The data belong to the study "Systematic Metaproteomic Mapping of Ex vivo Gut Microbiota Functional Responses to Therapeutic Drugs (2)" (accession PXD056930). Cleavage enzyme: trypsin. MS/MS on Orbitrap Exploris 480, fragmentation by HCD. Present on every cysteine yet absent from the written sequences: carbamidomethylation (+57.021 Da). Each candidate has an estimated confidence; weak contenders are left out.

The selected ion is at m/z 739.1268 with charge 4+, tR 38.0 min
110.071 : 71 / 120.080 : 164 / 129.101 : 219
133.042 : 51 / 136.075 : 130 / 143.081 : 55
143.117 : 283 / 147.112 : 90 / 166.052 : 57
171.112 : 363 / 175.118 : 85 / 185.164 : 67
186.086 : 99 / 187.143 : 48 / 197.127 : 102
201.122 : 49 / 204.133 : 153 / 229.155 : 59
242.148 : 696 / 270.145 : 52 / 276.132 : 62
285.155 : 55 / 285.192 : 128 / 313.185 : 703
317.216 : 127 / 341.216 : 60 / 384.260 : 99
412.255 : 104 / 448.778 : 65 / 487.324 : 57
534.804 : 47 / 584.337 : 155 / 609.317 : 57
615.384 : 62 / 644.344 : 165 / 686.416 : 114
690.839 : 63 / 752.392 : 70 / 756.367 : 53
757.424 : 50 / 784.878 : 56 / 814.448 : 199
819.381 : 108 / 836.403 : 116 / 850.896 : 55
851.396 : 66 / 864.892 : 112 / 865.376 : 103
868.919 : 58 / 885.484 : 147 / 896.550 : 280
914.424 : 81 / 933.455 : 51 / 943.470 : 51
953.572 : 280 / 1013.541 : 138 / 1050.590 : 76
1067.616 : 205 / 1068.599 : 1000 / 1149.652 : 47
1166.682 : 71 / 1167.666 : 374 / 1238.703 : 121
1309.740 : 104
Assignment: ANVKPEQVDHVYMGCVIQAGLGQNVAR
Confidence: confident, 99%
Molecular formula: C126H205N39O39S2; Theoretical neutral mass: 2952.4698 Da; Bonds covered: 14 of 26; Order not shown by the fragments: A1-N2, K4-V11, G22-A26
Identified fragments:
110.071: Imm-H
133.042: Imm-C(cam)
136.075: Imm-Y
175.118: y1
186.086: b2
285.155: b3
609.317: b11^2+
644.344: y6
690.839: b12^2+
756.367: b13^2+
757.424: y7
784.878: b14^2+
814.448: y8
864.892: b15^2+
868.919: y16^2+
885.484: y9
914.424: b16^2+
1013.541: y10